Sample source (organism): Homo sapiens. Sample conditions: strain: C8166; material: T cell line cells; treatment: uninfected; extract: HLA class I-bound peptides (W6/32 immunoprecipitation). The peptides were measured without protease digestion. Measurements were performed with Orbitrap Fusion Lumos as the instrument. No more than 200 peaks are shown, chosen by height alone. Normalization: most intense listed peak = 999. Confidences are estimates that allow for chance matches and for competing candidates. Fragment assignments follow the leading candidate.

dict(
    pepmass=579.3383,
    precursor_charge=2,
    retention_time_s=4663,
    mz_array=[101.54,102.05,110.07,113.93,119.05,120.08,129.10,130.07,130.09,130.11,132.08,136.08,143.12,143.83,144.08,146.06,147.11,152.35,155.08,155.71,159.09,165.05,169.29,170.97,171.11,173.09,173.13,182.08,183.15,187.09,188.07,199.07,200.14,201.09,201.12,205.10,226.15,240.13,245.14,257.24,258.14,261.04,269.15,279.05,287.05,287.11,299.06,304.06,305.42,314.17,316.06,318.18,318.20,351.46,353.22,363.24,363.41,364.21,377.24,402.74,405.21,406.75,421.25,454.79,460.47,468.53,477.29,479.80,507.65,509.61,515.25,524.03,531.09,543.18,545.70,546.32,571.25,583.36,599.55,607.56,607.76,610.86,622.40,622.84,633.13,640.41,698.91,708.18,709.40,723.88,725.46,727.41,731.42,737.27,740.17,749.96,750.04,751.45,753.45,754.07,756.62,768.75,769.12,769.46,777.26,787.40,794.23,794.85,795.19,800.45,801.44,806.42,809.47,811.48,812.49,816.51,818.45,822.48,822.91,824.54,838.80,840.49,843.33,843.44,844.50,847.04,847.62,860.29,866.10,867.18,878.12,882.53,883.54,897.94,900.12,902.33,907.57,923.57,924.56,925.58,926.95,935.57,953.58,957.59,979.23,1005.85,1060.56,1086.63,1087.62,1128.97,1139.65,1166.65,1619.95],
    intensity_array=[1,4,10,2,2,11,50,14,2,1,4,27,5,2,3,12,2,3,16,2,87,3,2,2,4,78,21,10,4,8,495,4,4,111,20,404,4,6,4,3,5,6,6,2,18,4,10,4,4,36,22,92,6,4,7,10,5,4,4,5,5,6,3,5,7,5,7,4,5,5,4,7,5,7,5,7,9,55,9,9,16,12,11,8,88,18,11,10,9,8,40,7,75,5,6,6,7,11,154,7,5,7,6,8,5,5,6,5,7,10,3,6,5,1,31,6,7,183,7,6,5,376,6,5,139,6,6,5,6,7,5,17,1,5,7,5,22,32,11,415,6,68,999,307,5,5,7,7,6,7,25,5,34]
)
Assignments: y1 +W = 205.10, y2 +L = 318.18, y3 +S = 405.21, y6 +RGL = 731.42, y7 +L = 844.50, y8 +L = 957.59, y9 +E = 1086.63, b2 +AE = 201.09, b3 +L = 314.17, b5 +LR = 583.36, b7 +GL = 753.45, b7++ = 377.24, b8 +S = 840.49, b9 +L = 953.58, b9++ = 477.29, y1-H2O = 187.09, b8-H2O = 822.48, b9-H2O = 935.57, a2 = 173.09, a7 = 725.46, a8 = 812.49, a9 = 925.58, int(GL-CO) = 143.12, int(GL) = 171.11, int(LS-CO) = 173.13, int(LS) = 201.12, int(GLS-H2O) = 240.13, int(GLS) = 258.14, immonium E = 102.05, immonium W = 159.09
Candidate sequences:
1) AELLRGLSLW | confident, 99%
Modified residues: none
Elemental formula: C54H88N14O14
Order not fixed by the main ion series: G6-L7